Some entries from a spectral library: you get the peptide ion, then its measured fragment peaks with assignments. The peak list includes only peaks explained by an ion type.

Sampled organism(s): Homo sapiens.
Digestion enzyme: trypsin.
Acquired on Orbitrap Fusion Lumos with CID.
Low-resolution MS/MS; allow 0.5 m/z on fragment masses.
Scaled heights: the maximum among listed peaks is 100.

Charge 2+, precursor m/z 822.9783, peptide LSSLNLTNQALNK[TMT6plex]
1017.63: 100 y7+,
814.26: 59 precursor-H2O++,
674.38: 51 y4+,
603.39: 50 y3+,
916.45: 50 y6+,
490.32: 50 y2+,
802.54: 29 y5+,
376.23: 28 y1+,
1244.70: 19 y9+,
1130.67: 18 y8+,
1025.52: 17 b10-NH3+,
1018.51: 17 y7+ iso1,
1155.63: 17 b11+,
723.00: 16 y11++,
679.36: 15 y10++,
628.47: 11 b6+,
1269.82: 10 b12+,
954.53: 10 b9-NH3+,
729.53: 10 b7+,
1137.65: 10 b11-H2O+,
1042.45: 10 b10+,
1138.71: 9 b11-H2O+ iso1,
515.25: 7 b5+,
1000.62: 7 y7-NH3+,
622.89: 7 y9++,
1252.71: 6 b12-NH3+
How sure: 99%

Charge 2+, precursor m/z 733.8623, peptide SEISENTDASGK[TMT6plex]
724.99: 100 precursor-H2O++,
520.22: 92 y3+,
433.25: 71 y2+,
706.38: 59 y5+,
921.49: 52 y7+,
626.01: 48 y10++,
591.38: 46 y4+,
1137.52: 42 y9+,
569.40: 37 y9++,
807.42: 28 y6+,
707.35: 27 y5+ iso1,
1034.45: 23 b10+,
1050.58: 19 y8+,
947.44: 18 b9+,
1016.48: 18 b10-H2O+,
376.17: 15 y1+,
521.13: 15 y3+ iso1,
876.34: 14 b8+,
660.27: 14 b6+,
528.20: 14 b5-H2O+,
930.41: 14 b9-NH3+,
922.47: 12 y7+ iso1,
929.36: 12 b9-H2O+,
761.23: 11 b7+,
744.37: 10 b7-NH3+,
642.26: 10 b6-H2O+,
948.30: 9 b9+ iso1,
1091.41: 8 b11+,
330.10: 8 b3+,
1138.45: 8 y9+ iso1,
858.27: 7 b8-H2O+,
743.26: 7 b7-H2O+
How sure: 99%

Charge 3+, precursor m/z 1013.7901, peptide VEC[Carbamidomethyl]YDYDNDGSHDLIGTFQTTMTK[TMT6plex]
477.26: 100 y2+,
810.40: 82 y5+,
978.18: 72 b17++,
709.43: 69 y4+,
938.62: 69 y6+,
1244.67: 65 y20++,
1243.70: 49 y9+,
608.32: 48 y3+,
710.51: 41 y4+ iso1,
376.28: 38 y1+,
1085.58: 30 y7+,
1157.07: 27 b20-H2O++,
1047.96: 26 y17++,
898.67: 24 b15++,
933.65: 24 y15++,
1796.75: 24 b15+,
1273.26: 24 b22-H2O++,
1086.55: 22 y7+ iso1,
1186.79: 21 y8+ or y19++,
969.01: 21 b17-H2O++
How sure: 99%

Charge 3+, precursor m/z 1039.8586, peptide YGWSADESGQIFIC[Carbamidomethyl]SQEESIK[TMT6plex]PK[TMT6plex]
962.70: 100 y12++,
1155.31: 69 y16++,
1277.41: 52 y18++,
1111.79: 45 y15++,
1019.37: 41 y13++,
832.54: 40 y10++,
888.98: 39 y11++,
1219.98: 35 y17++,
1356.29: 33 y20++,
1312.94: 30 y19++,
473.19: 26 y2+,
1194.57: 18 b11+,
1083.28: 15 y14++,
516.11: 12 y5++,
752.65: 11 y9++,
1341.60: 9 b12+,
1195.50: 9 b11+ iso1,
580.36: 8 y6++,
1342.68: 8 b12+ iso1,
830.51: 7 y3+,
1454.71: 7 b13+
How sure: 99%